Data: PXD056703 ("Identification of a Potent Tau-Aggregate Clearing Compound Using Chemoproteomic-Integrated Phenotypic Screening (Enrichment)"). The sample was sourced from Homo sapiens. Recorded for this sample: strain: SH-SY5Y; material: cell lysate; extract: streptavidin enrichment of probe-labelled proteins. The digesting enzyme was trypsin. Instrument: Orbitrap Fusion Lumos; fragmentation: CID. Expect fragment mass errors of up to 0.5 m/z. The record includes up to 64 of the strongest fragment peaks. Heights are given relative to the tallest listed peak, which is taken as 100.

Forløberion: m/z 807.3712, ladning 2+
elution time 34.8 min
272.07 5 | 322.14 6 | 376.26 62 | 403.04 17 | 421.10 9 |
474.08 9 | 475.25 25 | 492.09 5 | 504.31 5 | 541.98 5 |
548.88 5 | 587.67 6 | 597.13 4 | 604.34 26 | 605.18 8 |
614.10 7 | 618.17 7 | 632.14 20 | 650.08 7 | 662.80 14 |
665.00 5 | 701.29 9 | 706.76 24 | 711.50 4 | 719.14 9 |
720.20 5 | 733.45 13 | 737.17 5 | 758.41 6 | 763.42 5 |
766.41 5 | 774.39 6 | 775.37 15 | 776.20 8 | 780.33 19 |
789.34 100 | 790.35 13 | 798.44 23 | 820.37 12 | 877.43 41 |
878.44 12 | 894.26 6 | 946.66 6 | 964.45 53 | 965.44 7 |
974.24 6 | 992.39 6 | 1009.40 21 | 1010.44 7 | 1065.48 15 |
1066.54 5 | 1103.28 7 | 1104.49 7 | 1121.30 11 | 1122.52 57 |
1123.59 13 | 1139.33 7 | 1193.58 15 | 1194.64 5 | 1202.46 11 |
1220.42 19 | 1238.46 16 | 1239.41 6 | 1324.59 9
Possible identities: {"EC[+57.0215]MAGTSGSEEVK[+229.1629]": 0.99}
Chemical formula: C61[13C]4H109N16[15N]O26S2; Error: +0.2 ppm; Matched intensity: 63%; Bonds covered: 11 of 12; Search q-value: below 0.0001; Protein: Kinectin (KTN1, Q86UP2); Residues: 1104-1116; Species: Homo sapiens
Matched peaks: b2-H2O+ 272.07; y1+ 376.26; b3-H2O+ 403.04; b3+ 421.10; b4-H2O+ 474.08; y2+ 475.25; b4+ 492.09; y3+ 604.34; y3+ isotope 605.18; b6-H2O+ 632.14; b6+ 650.08; y11++ 662.80; b7-H2O+ 719.14; y4+ 733.45; b7+ 737.17; parent-H2O++ 798.44; y5+ 820.37; y6+ 877.43; y6+ isotope 878.44; y7+ 964.45; y7+ isotope 965.44; b10-H2O+ 992.39; y8+ 1065.48; y8+ isotope 1066.54; y9-H2O+ 1104.49; b11-H2O+ 1121.30; y9+ 1122.52; y9+ isotope 1123.59; b11+ 1139.33; y10+ 1193.58; y10+ isotope 1194.64; b12-H2O+ 1220.42; b12+ 1238.46; b12+ isotope 1239.41; y11+ 1324.59